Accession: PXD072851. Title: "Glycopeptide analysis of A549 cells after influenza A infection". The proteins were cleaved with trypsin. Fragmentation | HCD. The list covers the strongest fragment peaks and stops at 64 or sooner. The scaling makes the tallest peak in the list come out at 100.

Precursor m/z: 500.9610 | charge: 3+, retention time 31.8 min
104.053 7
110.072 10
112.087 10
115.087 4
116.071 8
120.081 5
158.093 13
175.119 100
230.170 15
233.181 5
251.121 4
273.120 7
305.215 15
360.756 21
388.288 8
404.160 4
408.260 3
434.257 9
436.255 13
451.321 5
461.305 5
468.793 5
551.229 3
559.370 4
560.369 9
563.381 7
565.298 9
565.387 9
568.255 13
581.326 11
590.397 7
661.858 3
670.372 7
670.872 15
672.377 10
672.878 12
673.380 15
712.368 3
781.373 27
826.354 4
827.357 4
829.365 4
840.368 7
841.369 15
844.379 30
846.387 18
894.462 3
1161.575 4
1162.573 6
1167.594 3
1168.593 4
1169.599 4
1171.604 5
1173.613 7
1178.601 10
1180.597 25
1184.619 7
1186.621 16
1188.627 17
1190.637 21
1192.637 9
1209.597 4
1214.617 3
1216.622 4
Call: (tmtpro)-METDIK(tmtpro)R (more likely than not) / (tmtpro)-EMSEK(tmtpro)IR (less likely) / (tmtpro)-MEESLK(tmtpro)R (less likely)
Another sequence also explains some of the peaks.
Observed mass: 1499.861 Da
Peak identities (best match):
m/z 175.119: y1
m/z 360.756: y3^2+
m/z 468.793: y5^2+
m/z 436.255: b1
m/z 565.298: b2
m/z 781.373: b4
m/z 894.462: b5
m/z 158.093: y1-NH3
m/z 590.397: y2-NH3
m/z 408.260: a1
m/z 104.053: M immonium
m/z 112.087: R-NH3 immonium
m/z 305.215: cleaved tag